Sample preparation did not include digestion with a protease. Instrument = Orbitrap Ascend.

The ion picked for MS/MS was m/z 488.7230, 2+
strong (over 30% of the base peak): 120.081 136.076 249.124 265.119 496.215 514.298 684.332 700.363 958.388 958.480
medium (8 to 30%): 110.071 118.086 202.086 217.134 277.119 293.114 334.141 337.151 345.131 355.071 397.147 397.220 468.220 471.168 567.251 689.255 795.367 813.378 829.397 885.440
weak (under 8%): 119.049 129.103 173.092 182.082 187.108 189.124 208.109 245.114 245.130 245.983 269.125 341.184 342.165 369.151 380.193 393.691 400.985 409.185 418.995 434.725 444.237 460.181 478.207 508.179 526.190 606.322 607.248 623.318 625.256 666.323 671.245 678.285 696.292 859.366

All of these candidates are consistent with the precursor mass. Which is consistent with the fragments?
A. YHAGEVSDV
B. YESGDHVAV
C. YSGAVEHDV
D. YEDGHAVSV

Option: B; peptide: YESGDHVAV. The counts of b and y ions that match are 3 for A, 8 for B, 3 for C and 5 for D.

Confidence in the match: 0.99
Annotation: 136.076: imm. Y, 265.119: a2, 684.332: y7, 293.114: b2, 813.378: y8, 397.147: int. SGDH, 118.086: y1, 689.255: b6, 345.131: b6++, 795.367: y8-H2O, 110.071: imm. H, 666.323: y7-H2O, 189.124: y2, 409.185: int. GDHV, 859.366: b8, 671.245: b6-H2O